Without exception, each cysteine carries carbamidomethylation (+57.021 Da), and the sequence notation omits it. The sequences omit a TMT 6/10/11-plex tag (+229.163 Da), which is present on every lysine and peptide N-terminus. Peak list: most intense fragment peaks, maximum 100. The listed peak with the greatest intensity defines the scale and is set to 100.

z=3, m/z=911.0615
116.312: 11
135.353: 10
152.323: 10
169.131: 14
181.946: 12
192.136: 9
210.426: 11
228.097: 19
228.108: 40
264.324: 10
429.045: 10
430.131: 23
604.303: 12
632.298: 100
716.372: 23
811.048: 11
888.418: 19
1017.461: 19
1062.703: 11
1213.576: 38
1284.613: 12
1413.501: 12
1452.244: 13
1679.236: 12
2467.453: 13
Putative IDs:
* SEGEPCGDEGAEAPVEGDIHYQR - 0.90
Molecular formula: C110[13C]4H172N31[15N]O44S
Calculated monoisotopic mass: 2730.2030 Da
Matched intensity: 52%
Cleavages seen: 6 of 22
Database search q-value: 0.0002
Source protein: Vesicular inhibitory amino acid transporter (Slc32a1, O35633)
Taxon: Mus musculus
Precursor neutral mass: 2730.163 Da
Fragment matches: int PCGD 430.131, a4 604.303, b4 632.298, y5 716.372, y7 888.418, y8 1017.461, y10 1213.576, y11 1284.613

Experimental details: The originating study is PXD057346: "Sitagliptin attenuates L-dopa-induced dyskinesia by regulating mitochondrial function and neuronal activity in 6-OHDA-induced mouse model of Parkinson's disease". The sample is from Mus musculus. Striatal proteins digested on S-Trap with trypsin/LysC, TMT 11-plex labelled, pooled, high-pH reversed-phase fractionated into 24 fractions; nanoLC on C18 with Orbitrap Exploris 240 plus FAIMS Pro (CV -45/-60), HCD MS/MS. Sample details: run type: fraction series; material: striatum; mixed conditions: vehicle + L-dopa and sitagliptin + L-dopa; fraction: fraction 03. Enzymatic digestion was performed using trypsin. Which instrument and fragmentation? Orbitrap Exploris 240 and HCD.